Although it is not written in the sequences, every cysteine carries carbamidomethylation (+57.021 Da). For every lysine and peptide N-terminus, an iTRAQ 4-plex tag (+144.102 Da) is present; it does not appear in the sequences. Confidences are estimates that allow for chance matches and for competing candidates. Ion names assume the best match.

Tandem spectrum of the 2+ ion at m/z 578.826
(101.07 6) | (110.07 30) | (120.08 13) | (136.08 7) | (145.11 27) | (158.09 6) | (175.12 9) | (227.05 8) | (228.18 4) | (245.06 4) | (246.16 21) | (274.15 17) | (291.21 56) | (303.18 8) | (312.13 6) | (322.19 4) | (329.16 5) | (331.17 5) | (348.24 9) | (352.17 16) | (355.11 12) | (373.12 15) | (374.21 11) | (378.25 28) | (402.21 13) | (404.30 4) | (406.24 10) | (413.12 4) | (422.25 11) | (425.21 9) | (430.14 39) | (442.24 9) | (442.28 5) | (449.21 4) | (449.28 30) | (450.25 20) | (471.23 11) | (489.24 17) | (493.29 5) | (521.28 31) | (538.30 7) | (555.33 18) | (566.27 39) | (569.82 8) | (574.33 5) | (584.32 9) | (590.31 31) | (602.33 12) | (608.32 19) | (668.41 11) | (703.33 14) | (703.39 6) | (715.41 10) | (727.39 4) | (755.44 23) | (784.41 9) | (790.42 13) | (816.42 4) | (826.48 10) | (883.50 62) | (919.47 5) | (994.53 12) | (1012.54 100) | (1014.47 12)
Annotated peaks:
y1: 175.12
y3: 329.16
y4: 442.24
y5: 555.33
y6: 668.41
y7: 755.44
y8: 826.48
y9: 883.50
b1: 274.15
b2: 331.17
b3: 402.21
b4: 489.24
b5: 602.33
b6: 715.41
y1-17: 158.09
y3-17: 312.13
y4-17: 425.21
y5-17: 538.30
b4-18: 471.23
b5-18: 584.32
a1: 246.16
a2: 303.18
a3: 374.21
a5: 574.33
precursor-18^2: 569.82
tag ion: 145.11
Best match: EGASILLD(-h2o)GR
Match confidence: 0.90
Elemental formula: C47[13C]3H85N14[15N]O16
Calculated mass: 1155.6370 Da
Share of listed intensity explained: 35%
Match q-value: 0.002
From protein: Methylmalonate-semialdehyde/malonate-semialdehyde dehydrogenase [acylating], mitochondrial (Aldh6a1, Q9EQ20)
Protein positions: 377-386
Organism: Mus musculus
Neutral mass: 1155.637 Da
Residues whose order the peaks leave open: D8-G9

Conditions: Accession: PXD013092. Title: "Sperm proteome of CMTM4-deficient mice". Sample from Mus musculus. Conditions of this sample: material: sperm; itraq mix: Cmtm4 knockout and wild type. Enzymatic digestion was performed using trypsin. Measurements were performed with Q Exactive as the instrument.